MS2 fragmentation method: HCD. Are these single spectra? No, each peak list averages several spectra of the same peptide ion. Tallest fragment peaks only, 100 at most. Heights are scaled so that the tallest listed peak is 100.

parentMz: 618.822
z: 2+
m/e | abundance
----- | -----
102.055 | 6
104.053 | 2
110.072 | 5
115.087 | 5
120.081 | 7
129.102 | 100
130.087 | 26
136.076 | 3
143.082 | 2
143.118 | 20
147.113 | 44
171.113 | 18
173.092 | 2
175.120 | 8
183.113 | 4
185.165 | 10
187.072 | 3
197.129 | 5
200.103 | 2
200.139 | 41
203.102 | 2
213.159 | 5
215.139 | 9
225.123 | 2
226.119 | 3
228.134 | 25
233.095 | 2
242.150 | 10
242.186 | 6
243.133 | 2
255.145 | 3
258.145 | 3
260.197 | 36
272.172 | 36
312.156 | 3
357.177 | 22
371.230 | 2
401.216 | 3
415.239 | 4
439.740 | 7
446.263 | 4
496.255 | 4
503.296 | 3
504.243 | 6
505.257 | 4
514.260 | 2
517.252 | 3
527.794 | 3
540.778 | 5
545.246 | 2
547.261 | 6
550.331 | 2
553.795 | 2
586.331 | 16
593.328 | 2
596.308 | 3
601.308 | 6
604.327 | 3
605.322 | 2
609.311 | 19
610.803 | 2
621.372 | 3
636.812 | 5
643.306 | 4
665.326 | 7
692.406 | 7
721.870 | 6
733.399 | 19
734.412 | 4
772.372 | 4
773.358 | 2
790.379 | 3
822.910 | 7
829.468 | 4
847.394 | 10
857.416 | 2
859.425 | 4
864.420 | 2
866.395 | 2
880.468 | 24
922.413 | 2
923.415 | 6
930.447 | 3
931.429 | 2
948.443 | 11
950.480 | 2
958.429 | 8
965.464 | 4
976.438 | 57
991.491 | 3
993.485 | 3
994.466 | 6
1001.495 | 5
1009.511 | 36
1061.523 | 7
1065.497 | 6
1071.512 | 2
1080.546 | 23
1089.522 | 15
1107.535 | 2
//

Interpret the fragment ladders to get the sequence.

Taking the precursor at m/z 618.822 with its charge of 2+, we get a neutral mass of 1235.629 Da.

We read the y series from the C-terminus, starting from water plus a proton (19.018):
y1 175.120: +156.102 = R
y2 272.172: +97.052 = P
y3 401.216: +129.044 = E
y5 586.331: +185.115 = a gap that fits G + K (order open)
y6 733.399: +147.068 = F
y7 880.468: +147.069 = F
y8 1009.511: +129.043 = E
y9 1080.546: +71.035 = A
From the final y ion to the whole peptide (MH+): 156.09 = a gap that fits R, or G + V (order open)

b series, read from the N-terminus, beginning at a proton (1.007):
b2 228.134: +227.127 = a gap that fits A + R, or L/I + N, or Q + V (order open)
b3 357.177: +129.043 = E
b4 504.243: +147.066 = F
b ion 965.464: +461.221 = an unread stretch
From: last b ion; to: whole peptide (MH+ - H2O); difference: 253.16 = a gap that fits P + R (order open)

These singly charged ions give only part of the sequence: <156.09>AEFF<185.115>EPR.

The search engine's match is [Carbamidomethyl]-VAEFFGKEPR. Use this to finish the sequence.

The gap of 156.09 is [Carbamidomethyl]-V, calculated 156.090.
The gap of 185.115 is GK, calculated 185.116.
Whole peptide: calculated 1235.630 Da, measured 1235.629.

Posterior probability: 99%
Fragment assignments:
175.120	y1+
272.172	y2+
401.216	y3+
586.331	y5+
733.399	y6+
880.468	y7+
1009.511	y8+
505.257	y8++
1080.546	y9+
540.778	y9++
228.134	b2+
357.177	b3+
504.243	b4+
965.464	b8+
255.145	y2-NH3+
991.491	y8-H2O+
496.255	y8-H2O++
948.443	b8-NH3+
129.102	a1+
200.139	a2+
258.145	int. KE
102.055	immonium E
120.081	immonium F
734.412	y6+ isotope